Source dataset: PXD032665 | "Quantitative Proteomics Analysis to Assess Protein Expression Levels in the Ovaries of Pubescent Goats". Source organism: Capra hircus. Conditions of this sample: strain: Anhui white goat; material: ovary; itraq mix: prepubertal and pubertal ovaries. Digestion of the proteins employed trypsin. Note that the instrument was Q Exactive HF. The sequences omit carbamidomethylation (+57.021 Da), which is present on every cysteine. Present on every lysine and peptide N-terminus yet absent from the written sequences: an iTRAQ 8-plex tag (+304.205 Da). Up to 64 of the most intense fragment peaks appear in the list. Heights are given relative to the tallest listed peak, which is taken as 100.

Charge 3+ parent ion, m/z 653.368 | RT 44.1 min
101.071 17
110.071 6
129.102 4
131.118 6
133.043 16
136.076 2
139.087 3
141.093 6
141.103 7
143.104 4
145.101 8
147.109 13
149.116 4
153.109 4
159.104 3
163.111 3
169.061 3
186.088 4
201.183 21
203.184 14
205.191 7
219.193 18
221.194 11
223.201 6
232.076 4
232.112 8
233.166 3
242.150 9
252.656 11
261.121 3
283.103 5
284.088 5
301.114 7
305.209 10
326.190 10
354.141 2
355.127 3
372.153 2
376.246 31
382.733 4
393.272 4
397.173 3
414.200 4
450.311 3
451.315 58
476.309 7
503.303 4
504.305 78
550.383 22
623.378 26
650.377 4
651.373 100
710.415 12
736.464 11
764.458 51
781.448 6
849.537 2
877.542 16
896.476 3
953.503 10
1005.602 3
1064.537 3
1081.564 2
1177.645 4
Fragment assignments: y1 (451.315) | y2 (550.383) | y3 (710.415) | y4 (781.448) | y5 (896.476) | y6 (953.503) | y7 (1081.564) | b1 (376.246) | b2 (504.305) | b3 (651.373) | b4 (764.458) | b5 (877.542) | b6 (1005.602) | b8 (1177.645) | y7-NH3 (1064.537) | a2 (476.309) | a3 (623.378) | a4 (736.464) | internal-QG (186.088) | internal-AC (232.076) | internal-LQ (242.150) | internal-QGD (301.114) | internal-QGDA (372.153) | immonium Q (101.071) | immonium C(cam) (133.043) | tag ion (305.209)
Suggested sequence: AQFILQGDACVK, 0.99
Molecular formula: C73[13C]14H144N22[15N]2O24S; Calculated mass: 1957.0916 Da; Bonds covered: 11 of 11; Stretches of unproven order: none